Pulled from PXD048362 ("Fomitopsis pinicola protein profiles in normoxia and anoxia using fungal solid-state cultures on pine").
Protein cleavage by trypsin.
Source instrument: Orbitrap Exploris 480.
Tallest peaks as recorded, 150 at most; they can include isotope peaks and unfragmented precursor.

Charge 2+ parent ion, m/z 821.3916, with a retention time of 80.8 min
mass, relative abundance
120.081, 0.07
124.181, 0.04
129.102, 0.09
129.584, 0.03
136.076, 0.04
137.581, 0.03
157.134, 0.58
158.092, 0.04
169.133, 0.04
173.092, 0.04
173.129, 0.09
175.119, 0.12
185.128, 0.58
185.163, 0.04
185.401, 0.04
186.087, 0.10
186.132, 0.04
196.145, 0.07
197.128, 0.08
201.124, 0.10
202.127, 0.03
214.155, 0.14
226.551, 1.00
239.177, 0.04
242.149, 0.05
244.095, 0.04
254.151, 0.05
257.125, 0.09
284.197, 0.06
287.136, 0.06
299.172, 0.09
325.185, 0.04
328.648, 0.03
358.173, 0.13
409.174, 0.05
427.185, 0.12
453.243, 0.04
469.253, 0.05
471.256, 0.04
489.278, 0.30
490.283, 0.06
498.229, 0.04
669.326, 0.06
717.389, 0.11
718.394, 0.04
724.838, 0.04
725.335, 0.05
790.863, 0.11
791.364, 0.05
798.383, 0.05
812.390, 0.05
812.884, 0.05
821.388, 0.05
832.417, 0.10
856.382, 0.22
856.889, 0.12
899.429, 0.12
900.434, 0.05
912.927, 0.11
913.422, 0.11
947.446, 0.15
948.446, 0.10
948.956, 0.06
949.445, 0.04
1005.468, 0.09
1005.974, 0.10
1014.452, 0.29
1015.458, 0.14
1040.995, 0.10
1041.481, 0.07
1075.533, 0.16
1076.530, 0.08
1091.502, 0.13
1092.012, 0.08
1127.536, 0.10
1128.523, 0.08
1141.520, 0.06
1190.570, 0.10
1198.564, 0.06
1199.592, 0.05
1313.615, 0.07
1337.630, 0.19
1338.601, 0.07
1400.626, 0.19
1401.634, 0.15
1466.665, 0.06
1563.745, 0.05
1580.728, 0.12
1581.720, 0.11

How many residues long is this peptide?
The peptide is 14 residues long.

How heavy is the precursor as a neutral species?
M = (m/z − 1.00728) × 2 = 1640.769 Da.

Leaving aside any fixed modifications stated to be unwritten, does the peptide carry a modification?
No modifications to list.

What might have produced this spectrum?
QLSDAIDTEAEFFR (confidence 0.99)

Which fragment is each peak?
mz,ion
120.08,imm F
158.09,y1-NH3+
175.12,y1+
214.16,a2+
242.15,b2+
427.19,b4-NH3+
469.25,y3+
498.23,b5-NH3+
669.33,y5+
725.34,b7-H2O+
798.38,y6+
812.39,parent-H2O++
812.88,parent-H2O++ 13C
821.39,parent++
899.43,y7+
900.43,y7+ 13C
1014.45,y8+
1015.46,y8+ 13C
1127.54,y9+
1198.56,y10+
1313.62,y11+
1400.63,y12+
1401.63,y12+ 13C

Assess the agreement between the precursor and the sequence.
The m/z should be 821.3914 in theory, so the error is +0.3 ppm.

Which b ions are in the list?
b2.

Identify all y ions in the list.
y1, y3, y5, y6, y7, y8, y9, y10, y11 and y12.